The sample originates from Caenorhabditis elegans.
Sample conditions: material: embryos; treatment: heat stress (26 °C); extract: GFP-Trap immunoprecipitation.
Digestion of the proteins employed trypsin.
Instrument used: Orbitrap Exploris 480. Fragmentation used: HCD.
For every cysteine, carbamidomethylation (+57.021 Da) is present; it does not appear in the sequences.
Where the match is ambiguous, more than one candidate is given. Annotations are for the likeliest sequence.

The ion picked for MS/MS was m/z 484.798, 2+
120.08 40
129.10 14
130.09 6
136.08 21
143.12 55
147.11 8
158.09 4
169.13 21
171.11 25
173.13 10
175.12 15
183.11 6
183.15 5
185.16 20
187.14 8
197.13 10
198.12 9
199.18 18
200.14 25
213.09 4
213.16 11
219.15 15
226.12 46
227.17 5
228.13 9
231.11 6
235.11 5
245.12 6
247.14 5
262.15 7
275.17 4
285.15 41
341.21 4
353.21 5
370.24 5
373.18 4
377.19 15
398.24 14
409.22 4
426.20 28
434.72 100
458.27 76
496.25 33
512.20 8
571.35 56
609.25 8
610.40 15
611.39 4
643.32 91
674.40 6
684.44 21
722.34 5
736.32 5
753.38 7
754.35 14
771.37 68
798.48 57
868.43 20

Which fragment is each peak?
y1	175.12
y2	262.15
y4	458.27
y5	571.35
y6	684.44
y7	798.48
b2	171.11
b3	285.15
b4	398.24
y1-NH3	158.09
y2-NH3	245.12
a2	143.12
a4	370.24
int. NIL	341.21

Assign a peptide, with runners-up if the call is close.
AVNILPVSR
Certainty: almost certain
Alternative assignments: n/a

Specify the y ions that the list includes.
y1, y2, y4, y5, y6 and y7.

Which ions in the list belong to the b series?
b2, b3 and b4.

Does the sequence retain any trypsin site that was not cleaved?
Missed sites: 0.